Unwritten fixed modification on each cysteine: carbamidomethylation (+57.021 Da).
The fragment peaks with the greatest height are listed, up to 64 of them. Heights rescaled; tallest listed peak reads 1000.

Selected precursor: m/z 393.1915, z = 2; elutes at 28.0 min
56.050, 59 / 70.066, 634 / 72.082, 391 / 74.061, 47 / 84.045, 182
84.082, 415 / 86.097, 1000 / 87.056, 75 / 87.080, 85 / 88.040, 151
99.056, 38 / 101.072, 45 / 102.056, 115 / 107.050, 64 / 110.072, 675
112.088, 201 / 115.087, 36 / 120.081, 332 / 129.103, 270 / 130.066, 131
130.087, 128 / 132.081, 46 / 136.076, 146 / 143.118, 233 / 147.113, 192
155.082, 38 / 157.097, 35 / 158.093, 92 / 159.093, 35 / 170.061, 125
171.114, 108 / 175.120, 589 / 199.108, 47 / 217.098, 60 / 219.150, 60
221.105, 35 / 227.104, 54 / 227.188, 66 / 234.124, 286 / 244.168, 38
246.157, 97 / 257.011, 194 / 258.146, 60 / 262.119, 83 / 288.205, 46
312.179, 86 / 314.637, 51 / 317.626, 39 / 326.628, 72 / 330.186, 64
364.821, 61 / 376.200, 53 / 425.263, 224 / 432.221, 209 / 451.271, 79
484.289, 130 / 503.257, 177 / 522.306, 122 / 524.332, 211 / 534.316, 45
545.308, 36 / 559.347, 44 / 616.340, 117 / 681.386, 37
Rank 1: [Gln->pyro-Glu]-QELGEAR (good)
Modified residues: cyclisation to pyroglutamate on the N-terminus; Error: -3.9 ppm; Bonds covered: 4 of 6; Protein: Prefoldin subunit 6 (PFDN6, O15212); Position in protein: 67-73
Assignments: a1+ = 84.045 | L/I immonium = 86.097 | Q immonium = 101.072 | E immonium = 102.056 | R-NH3 immonium = 112.088 | y1-NH3+ = 158.093 | y1+ = 175.120 | y2+ = 246.157 | y4+ = 432.221 | y5+ = 545.308

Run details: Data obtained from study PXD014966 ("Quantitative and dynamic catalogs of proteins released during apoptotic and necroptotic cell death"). In terms of species, the sample is from Homo sapiens. Recorded for this sample: time: 7 h; method: label-free. Digestion: trypsin. Method used for fragmentation: HCD.